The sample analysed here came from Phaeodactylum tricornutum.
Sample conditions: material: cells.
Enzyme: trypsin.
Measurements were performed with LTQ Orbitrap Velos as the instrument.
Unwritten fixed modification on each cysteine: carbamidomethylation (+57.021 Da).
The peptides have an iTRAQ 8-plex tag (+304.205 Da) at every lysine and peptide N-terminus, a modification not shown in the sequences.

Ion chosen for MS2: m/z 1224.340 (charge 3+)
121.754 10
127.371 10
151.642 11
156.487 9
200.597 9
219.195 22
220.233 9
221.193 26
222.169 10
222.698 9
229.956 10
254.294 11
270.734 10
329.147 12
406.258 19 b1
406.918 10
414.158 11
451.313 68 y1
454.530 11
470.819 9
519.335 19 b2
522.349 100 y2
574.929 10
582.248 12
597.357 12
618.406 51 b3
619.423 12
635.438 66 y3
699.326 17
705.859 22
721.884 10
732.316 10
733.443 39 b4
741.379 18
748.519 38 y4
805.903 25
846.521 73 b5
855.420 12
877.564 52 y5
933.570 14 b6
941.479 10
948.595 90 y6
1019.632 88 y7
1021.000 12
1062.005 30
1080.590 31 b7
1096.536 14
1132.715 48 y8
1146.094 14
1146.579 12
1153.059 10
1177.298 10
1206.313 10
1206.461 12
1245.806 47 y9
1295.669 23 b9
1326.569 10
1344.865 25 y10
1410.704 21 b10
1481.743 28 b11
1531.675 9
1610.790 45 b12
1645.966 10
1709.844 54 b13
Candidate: TLVDISM[+15.9949]SQDAEVGDGTTSVVLLAAEILAK (0.99)
Mods: oxidation on M7; Chemical formula: C145[13C]14H272N38[15N]2O55S; Calculated mass: 3669.9848 Da; Intensity explained: 66%; Backbone bonds with an ion: 22 of 29; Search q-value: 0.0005; Protein: T-complex protein 1 subunit eta (PHATRDRAFT_37131, B7G279); Protein positions: 76-105; Protein's organism: Phaeodactylum tricornutum; Neutral mass: 3669.998 Da